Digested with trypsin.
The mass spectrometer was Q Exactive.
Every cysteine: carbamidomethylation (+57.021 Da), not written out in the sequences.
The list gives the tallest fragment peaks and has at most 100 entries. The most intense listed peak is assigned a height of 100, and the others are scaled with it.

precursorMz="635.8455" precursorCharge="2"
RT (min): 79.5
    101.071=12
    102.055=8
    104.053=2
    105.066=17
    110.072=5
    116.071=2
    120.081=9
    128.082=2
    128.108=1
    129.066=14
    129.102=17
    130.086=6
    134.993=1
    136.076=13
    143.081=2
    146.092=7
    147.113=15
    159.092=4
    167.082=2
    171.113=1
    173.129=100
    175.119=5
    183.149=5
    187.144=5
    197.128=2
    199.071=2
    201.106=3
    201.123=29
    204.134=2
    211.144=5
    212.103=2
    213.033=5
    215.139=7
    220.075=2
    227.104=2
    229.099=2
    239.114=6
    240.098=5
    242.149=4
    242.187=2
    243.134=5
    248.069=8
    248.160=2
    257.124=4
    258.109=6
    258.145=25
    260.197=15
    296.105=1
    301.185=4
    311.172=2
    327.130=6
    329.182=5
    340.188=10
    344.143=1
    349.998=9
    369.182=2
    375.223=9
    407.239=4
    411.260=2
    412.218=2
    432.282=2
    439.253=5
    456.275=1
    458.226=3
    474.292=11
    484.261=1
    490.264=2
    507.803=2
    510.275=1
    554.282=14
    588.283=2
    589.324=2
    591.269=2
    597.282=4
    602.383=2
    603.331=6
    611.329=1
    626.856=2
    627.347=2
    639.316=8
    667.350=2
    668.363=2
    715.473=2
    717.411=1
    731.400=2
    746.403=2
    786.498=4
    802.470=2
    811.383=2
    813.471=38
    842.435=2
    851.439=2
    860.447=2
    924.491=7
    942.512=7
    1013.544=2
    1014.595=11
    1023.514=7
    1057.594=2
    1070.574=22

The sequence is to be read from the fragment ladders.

The 2+ precursor at m/z 635.8455 corresponds to a neutral mass of 1269.676 Da.

y ladder from the C-terminus, baseline water + proton = 19.018:
y1 147.113: +128.095 = K
y2 260.197: +113.084 = L/I
y3 375.223: +115.026 = D
y4 474.292: +99.069 = V
y5 603.331: +129.039 = E
y7 813.471: +210.140 = a gap (could be L/I + P, in either order)
y8 942.512: +129.041 = E
y9 1013.544: +71.032 = A
y10 1070.574: +57.030 = G
Intact peptide (MH+) less the final y ion: 200.11 = a gap (could be L/I + S, or T + V, in either order)

With a proton (1.007) as the starting point, the b ladder from the N-terminus reads:
b2 201.123: +200.116 = a gap (could be L/I + S, or T + V, in either order)
b3 258.145: +57.022 = G
b4 329.182: +71.037 = A
b5 458.226: +129.044 = E
b7 668.363: +210.137 = a gap (could be L/I + P, in either order)

Putting the steps together: (200.116 Da)GAE(210.137 Da)EVDLK. This is not a full sequence. Mass does not tell L from I, so L stands for either.

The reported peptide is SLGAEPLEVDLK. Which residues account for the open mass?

- SL: calculated 200.116, observed 200.116
- PL: calculated 210.137, observed 210.137
The whole peptide comes to 1269.682 Da, against 1269.676 measured.

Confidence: 0.99
Annotated peaks: 101.071 -> internal GA-CO | 102.055 -> imm. E | 129.066 -> internal GA | 129.102 -> y1-H2O | 130.086 -> y1-NH3 | 147.113 -> y1 | 171.113 -> internal LG | 173.129 -> a2 | 183.149 -> internal PL-CO | 201.123 -> b2 | 211.144 -> internal PL | 215.139 -> internal LE-CO | 227.104 -> internal EP | 240.098 -> internal GAE-H2O | 242.149 -> internal LGA | 242.187 -> y2-H2O | 243.134 -> internal LE | 258.109 -> internal GAE | 258.145 -> b3 | 260.197 -> y2 | 301.185 -> a4 | 311.172 -> b4-H2O | 329.182 -> b4 | 340.188 -> internal EPL | 344.143 -> internal EVD | 375.223 -> y3 | 407.239 -> y7 2+ | 439.253 -> internal PLEV | 458.226 -> b5 | 474.292 -> y4 | 554.282 -> internal PLEVD | 603.331 -> y5 | 668.363 -> b7 | 813.471 -> y7 | 942.512 -> y8 | 1013.544 -> y9 | 1070.574 -> y10
Likely also present: QQPMALAVALTK, charge 2, m/z 635.86; its peaks: 248.160 -> y2 | 257.124 -> b2 | 432.282 -> y4 | 602.383 -> y6 | 715.473 -> y7 | 1014.595 -> y10